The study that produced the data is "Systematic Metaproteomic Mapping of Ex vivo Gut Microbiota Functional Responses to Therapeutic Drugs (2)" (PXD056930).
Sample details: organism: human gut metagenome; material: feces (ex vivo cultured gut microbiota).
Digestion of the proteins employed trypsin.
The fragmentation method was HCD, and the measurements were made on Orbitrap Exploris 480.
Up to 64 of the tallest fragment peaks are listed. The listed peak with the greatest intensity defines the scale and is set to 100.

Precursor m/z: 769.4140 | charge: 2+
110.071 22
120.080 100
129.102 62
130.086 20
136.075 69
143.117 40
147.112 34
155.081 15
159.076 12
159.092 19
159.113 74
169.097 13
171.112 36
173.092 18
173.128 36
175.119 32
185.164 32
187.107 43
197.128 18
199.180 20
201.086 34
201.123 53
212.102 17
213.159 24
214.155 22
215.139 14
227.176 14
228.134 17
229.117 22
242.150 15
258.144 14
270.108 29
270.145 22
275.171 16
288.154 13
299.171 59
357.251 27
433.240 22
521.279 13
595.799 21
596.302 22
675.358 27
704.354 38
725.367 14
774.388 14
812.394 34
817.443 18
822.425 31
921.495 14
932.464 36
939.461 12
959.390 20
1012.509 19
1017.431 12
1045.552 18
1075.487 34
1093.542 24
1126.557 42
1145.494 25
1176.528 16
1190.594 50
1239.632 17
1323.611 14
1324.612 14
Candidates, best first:
1. AVQLNSLSGFC(+57.02)LTK (confidence 0.45)
2. AVQINSLSGFC(+57.02)LTK (confidence 0.45)
Measured neutral mass: 1536.813 Da
Peaks accounted for (top candidate):
immonium F 120.080
y1-18 129.102
y1-17 130.086
a2 143.117
y1 147.112
b2 171.112
int(LSG) 258.144
int(SLS-18) 270.145
int(SLS) 288.154
b3 299.171
y4 521.279
b6-17 596.302
y6 725.367
y7 812.394
y9 1012.509
y10 1126.557
y11 1239.632
Likely also present: EAFPGDVFYLHSR [z=2] - y1 175.119, b2 201.086, y5 675.358, y6 822.425, y7 921.495, y9 1093.542, y10 1190.594